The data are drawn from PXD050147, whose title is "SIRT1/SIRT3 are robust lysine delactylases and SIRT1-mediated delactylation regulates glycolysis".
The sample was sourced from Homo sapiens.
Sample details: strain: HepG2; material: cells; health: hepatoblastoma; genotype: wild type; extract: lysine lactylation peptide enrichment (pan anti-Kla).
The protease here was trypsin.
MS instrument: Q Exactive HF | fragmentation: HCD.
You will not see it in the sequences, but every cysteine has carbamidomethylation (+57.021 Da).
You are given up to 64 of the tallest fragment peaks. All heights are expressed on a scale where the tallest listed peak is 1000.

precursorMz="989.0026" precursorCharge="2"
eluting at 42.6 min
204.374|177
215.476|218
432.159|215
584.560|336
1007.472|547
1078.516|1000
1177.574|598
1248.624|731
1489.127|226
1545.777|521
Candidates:
  VSASSPSLAVASQSDSK(+72.02)QR (40%)
Measured neutral mass: 1975.991 Da
Interpreted peaks: 1007.472 y8, 1078.516 y9, 1177.574 y10, 1248.624 y11, 1545.777 y14